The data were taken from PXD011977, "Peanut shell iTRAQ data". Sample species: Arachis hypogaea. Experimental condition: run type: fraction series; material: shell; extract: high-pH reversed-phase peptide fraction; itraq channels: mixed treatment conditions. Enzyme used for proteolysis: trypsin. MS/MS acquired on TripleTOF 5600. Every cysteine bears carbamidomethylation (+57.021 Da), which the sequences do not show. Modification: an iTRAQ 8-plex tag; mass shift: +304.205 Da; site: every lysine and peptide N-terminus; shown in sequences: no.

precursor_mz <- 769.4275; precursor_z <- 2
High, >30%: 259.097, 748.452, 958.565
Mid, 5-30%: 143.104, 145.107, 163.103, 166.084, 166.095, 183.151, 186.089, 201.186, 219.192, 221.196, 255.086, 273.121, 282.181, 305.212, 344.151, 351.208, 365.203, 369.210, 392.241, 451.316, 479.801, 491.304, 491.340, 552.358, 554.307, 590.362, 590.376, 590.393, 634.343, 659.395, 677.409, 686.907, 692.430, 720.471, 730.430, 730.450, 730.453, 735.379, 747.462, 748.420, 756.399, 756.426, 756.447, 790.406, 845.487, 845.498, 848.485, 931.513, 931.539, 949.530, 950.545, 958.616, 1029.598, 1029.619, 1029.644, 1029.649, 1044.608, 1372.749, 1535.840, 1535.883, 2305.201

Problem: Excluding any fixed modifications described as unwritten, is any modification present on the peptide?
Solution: None to report.

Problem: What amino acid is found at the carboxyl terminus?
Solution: Phenylalanine, F.

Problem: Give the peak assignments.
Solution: y1 = 166.084, int. API = 282.181, tag ion = 305.212, int. ASGQ = 344.151, int. SAPI = 369.210, b1 = 392.241, b2 = 491.304, b3 = 590.376, b4-H2O = 659.395, b4 = 677.409, b5-H2O = 730.430, b5 = 748.452, y8 = 790.406, b6 = 845.498, b7 = 958.565, b8 = 1029.619, b12 = 1372.749

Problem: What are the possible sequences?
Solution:
1. SVVSAPIASGQAF, probability 99%

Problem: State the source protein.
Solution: Peptidase A1 domain-containing protein (Ahy_A08g038528, A0A445BTN3), residues 113 to 125; it is shared, with other genes numbering 1.

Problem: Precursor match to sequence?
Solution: The theoretical m/z is 769.4300, which gives an error of -3.3 ppm.